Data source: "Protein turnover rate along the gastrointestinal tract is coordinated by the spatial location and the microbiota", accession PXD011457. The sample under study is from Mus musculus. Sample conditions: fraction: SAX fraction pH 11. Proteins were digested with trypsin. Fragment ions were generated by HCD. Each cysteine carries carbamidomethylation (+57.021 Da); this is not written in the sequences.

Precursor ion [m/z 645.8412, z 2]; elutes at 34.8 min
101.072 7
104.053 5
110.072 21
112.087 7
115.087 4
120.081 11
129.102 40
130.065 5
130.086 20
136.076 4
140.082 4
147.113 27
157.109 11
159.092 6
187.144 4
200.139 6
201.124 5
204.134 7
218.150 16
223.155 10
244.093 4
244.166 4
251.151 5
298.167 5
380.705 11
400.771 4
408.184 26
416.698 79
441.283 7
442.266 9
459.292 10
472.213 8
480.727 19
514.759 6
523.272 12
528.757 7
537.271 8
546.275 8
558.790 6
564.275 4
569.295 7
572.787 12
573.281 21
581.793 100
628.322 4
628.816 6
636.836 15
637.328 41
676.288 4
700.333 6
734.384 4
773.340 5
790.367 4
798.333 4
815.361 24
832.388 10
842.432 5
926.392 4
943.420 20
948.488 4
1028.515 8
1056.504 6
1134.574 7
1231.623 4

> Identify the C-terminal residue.
Residue: lysine (K).

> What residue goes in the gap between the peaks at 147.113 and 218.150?
Gap: 71.037 | Match: alanine (A) | Residue mass: 71.037

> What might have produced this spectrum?
RWSRMDQLAK
Probability: 0.99

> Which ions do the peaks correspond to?
m/z 416.698: b6++
m/z 637.328: precursor-NH3++
m/z 129.102: y1-H2O
m/z 147.113: y1
m/z 408.184: b6-NH3++
m/z 815.361: b6-NH3
m/z 130.086: y1-NH3
m/z 943.420: b7-NH3
m/z 480.727: b7++
m/z 218.150: y2
m/z 636.836: precursor-H2O++
m/z 572.787: b9++
m/z 832.388: b6
m/z 459.292: y4
m/z 442.266: y4-NH3
m/z 472.213: b7-NH3++
m/z 537.271: b8++
m/z 112.087: imm(R-NH3)
m/z 569.295: b4-NH3
m/z 528.757: b8-NH3++
m/z 101.072: imm(Q)
m/z 441.283: y4-H2O
m/z 1134.574: y9
m/z 159.092: imm(W)
m/z 558.790: y9-H2O++
m/z 1056.504: b8-NH3
m/z 200.139: y2-H2O
m/z 700.333: b5-NH3
m/z 201.124: y2-NH3
m/z 104.053: imm(M)
m/z 564.275: b9-NH3++
m/z 948.488: y8
m/z 244.093: internal DQ

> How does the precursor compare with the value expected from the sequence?
The calculated m/z is 645.8404, so the error is +1.2 ppm.

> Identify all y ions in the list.
y1, y2, y4, y8 and y9.

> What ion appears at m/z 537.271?
The ion at m/z 537.271 is b8++, corresponding to the first 8 residues (RWSRMDQL), charge 2+.

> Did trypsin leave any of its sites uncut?
2, C-terminal to R1 and R4.